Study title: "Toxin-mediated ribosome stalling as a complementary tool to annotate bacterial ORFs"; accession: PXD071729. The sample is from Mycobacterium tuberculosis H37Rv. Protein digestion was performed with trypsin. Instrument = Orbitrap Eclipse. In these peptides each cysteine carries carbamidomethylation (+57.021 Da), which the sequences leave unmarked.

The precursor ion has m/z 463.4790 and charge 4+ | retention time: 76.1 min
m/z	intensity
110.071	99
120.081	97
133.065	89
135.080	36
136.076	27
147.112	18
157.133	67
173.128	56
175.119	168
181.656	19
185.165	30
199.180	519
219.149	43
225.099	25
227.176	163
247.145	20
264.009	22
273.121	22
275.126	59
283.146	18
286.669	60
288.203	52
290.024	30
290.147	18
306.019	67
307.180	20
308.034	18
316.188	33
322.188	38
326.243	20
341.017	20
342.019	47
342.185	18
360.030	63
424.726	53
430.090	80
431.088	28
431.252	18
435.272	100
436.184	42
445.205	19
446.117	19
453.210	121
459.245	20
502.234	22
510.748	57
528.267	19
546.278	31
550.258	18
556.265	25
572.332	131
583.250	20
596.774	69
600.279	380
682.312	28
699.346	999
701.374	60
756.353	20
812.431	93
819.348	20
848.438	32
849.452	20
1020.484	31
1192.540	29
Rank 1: ALHHSLGDGDFEHFLR, probability 99%
Modified residues: none; Calculated mass: 1849.8860 Da; From protein: Alpha-keto-acid decarboxylase (kdc, P9WG37)
Identified fragments: 175.119: y1, 572.332: y4, 435.272: y3, 110.071: imm(H), 120.081: imm(F), 596.774: y10++, 157.133: a2, 286.669: y4++, 701.374: y5, 510.748: y8++, 424.726: y6++, 288.203: y2, 322.188: b3, 848.438: y6, 546.278: b5, 1020.484: y8, 1192.540: y10, 556.265: y14+++, 502.234: b10++, 459.245: b4, 756.353: y13-H2O++, 528.267: b5-H2O, 431.252: a4, 342.185: y5-H2O++